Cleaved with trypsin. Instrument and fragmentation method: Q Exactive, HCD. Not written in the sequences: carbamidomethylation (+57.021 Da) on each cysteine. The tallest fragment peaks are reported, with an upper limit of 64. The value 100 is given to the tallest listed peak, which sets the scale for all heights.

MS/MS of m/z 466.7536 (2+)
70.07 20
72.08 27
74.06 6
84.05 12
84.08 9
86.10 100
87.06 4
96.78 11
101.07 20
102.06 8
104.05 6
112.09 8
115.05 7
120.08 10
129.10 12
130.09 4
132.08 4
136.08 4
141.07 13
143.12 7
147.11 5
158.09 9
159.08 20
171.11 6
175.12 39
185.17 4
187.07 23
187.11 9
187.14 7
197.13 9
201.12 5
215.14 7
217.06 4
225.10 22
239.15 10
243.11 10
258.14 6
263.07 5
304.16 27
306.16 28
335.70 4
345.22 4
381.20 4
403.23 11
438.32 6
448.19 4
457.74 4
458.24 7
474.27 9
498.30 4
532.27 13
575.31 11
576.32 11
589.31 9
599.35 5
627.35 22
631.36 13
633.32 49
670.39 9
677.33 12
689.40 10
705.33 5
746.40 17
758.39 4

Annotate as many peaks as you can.
175.12 y1
306.16 y2
677.33 y5
498.30 b4
627.35 b5
758.39 b6
158.09 y1-17
239.15 b2-17
599.35 a5
458.24 precursor-17^2
72.08 imm(V)
84.05 imm(E-18)
86.10 imm(L/I)
102.06 imm(E)
104.05 imm(M)
112.09 imm(R-17)

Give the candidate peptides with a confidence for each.
1) VRIEEMR (confidence 0.90)